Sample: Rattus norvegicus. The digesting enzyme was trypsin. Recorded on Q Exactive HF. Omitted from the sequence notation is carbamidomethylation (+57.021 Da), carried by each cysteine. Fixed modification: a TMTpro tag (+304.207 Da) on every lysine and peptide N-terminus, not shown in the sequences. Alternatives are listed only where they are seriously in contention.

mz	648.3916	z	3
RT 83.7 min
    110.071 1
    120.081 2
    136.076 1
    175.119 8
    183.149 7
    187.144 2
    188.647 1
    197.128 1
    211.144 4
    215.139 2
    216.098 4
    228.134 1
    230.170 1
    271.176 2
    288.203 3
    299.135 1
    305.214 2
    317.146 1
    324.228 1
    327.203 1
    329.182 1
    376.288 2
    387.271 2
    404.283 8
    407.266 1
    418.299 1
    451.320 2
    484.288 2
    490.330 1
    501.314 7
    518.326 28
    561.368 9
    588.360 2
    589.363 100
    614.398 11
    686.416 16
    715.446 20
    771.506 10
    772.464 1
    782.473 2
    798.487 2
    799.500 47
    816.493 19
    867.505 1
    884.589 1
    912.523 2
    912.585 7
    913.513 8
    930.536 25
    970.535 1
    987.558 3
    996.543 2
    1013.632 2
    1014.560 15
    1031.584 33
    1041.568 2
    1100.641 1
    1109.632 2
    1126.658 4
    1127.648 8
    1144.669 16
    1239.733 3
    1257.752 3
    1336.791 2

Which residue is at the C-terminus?
R = arginine.

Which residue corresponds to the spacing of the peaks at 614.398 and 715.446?
The step is 101.048; threonine (T) has residue mass 101.048 and matches it.

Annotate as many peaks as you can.
175.119 = y1 +R | 288.203 = y2 +I | 387.271 = y3 +V | 501.314 = y4 +N | 614.398 = y5 +L | 715.446 = y6 +T | 816.493 = y7 +T | 930.536 = y8 +N | 1031.584 = y9 +T | 1144.669 = y10 +L | 1257.752 = y11 +I | 404.283 = b1 +V | 518.326 = b2 +N | 589.363 = b3 +A | 686.416 = b4 +P | 799.500 = b5 +I | 912.585 = b6 +L | 1013.632 = b7 +T | 271.176 = y2-NH3 | 484.288 = y4-NH3 | 798.487 = y7-H2O | 912.523 = y8-H2O | 913.513 = y8-NH3 | 1014.560 = y9-NH3 | 1126.658 = y10-H2O | 1127.648 = y10-NH3 | 1239.733 = y11-H2O | 1336.791 = y12-H2O | 782.473 = b5-NH3 | 376.288 = a1 | 490.330 = a2 | 561.368 = a3 | 771.506 = a5 | 884.589 = a6 | 183.149 = int(PI-CO) | 187.144 = int(LT-CO) | 197.128 = int(LT-H2O) | 211.144 = int(PI) | 215.139 = int(LT) | 216.098 = int(TN) | 228.134 = int(LN) | 299.135 = int(TNT-H2O) | 317.146 = int(TNT) | 324.228 = int(PIL) | 327.203 = int(LNV) | 329.182 = int(LTN) | 305.214 = intact tag

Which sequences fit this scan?
VNAPILTNTTLNVIR
Chance of being right: 0.99
Close rivals: none close